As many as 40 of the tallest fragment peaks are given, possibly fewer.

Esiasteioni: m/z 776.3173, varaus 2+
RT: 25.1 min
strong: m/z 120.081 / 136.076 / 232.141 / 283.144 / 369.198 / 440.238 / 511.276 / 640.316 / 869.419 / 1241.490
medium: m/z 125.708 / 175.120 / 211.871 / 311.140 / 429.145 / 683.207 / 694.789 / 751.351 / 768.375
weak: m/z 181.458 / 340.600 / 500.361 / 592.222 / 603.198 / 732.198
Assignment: YFN(-nh3)C(cam)DTQEAAHGR (confidence 75%)
Labelled peaks: y1 +R (175.120), y2 +G (232.141), y3 +H (369.198), y4 +A (440.238), y5 +A (511.276), y6 +E (640.316), y7 +Q (768.375), y8 +T (869.419), y11 +N(-nh3)C(cam)D (1241.490), y12 2+ +F (694.789), b2 +YF (311.140), b5 +N(-nh3)C(cam)D (683.207), y7-NH3 (751.351), a2 (283.144), immonium F (120.081), immonium Y (136.076)

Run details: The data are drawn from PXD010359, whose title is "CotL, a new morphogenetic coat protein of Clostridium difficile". Organism(s): Clostridioides difficile 630. Sample details: strain: 630; material: spores; extract: total spore proteins, urea 8 M. Protease: trypsin. Run on Q Exactive HF, fragmented with HCD.